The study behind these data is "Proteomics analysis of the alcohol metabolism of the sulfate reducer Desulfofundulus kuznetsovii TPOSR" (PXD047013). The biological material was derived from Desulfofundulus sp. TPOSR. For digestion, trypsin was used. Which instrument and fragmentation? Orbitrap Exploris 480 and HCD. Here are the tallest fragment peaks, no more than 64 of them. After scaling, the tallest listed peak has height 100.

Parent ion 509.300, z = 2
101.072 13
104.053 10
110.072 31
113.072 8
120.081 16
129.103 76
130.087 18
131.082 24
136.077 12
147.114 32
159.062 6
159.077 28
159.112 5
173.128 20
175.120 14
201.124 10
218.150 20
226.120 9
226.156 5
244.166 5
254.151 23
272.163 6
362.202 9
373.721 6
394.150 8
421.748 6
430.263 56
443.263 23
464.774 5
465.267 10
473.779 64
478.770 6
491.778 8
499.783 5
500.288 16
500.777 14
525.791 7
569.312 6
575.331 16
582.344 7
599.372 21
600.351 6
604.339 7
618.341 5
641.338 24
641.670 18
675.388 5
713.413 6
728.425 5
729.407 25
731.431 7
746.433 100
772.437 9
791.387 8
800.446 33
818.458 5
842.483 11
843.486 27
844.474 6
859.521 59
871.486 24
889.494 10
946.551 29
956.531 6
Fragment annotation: 147.114 = y1, 218.150 = y2, 443.263 = y4, 599.372 = y5, 746.433 = y6, 373.721 = y6^2+, 859.521 = y7, 430.263 = y7^2+, 946.551 = y8, 473.779 = y8^2+, 159.077 = b2, 272.163 = b3, 575.331 = b5, 800.446 = b7, 871.486 = b8, 129.103 = y1-H2O, 130.087 = y1-NH3, 201.124 = y2-NH3, 582.344 = y5-NH3, 729.407 = y6-NH3, 421.748 = y7-NH3^2+, 464.774 = y8-H2O^2+, 465.267 = y8-NH3^2+, 254.151 = b3-H2O, 131.082 = a2, 244.166 = a3, 843.486 = a8, 500.288 = precursor-H2O^2+, 226.120 = int(PQ), 101.072 = imm(Q), 120.081 = imm(F)
Peptide matches:
  ASLFRPQAK, very strong
Monoisotopic mass: 1016.5767 Da; Bonds covered: 7 of 8; Precursor neutral mass: 1016.585 Da; Termini: one end was not made by the enzyme; Residues whose order the peaks leave open: P6-Q7